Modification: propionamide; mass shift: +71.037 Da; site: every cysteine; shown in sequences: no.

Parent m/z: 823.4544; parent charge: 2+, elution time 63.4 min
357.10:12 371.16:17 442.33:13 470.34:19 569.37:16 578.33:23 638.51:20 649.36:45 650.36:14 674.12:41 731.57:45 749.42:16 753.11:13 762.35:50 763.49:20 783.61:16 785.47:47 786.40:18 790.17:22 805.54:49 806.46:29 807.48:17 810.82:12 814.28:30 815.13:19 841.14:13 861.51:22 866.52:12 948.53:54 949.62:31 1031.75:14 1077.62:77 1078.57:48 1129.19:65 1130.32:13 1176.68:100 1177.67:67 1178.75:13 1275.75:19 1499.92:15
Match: ALDAVVESVLATSKDK
Probability: 0.99
Modifications: none | Calculated mass: 1644.8934 Da | Precursor error: +0.5 ppm | Matched intensity: 73% | Neutral mass: 1644.894 Da | Residues the ladder does not order: A1-L2, T12-D15
Fragment assignments: y5 at 578.33, y6 at 649.36, y7 at 762.35, y8 at 861.51, y9 at 948.53, y10 at 1077.62, y11 at 1176.68, y12 at 1275.75, y12^2 at 638.51, y13^2 at 674.12, y14^2 at 731.57, b4 at 371.16, b5 at 470.34, b6 at 569.37, b8 at 785.47, b15 at 1499.92, b9-H2O at 866.52, a5 at 442.33, p-H2O^2 at 814.28, y6 13C at 650.36, y7 13C at 763.49, b8 13C at 786.40, y9 13C at 949.62, y10 13C at 1078.57, y11 13C at 1177.67

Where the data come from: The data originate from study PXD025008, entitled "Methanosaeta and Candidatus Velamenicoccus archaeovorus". Experimental condition: run type: fraction series; organism: Methanosaeta and Candidatus Velamenicoccus archaeovorus (enrichment culture); material: cells; medium: methanogenic medium with limonene as carbon source; fraction: gel slice 10. For digestion, trypsin was used. Mass spectrometer LTQ Orbitrap Velos, fragmentation CID. Fragments were measured at unit resolution, so match them within 0.5 m/z.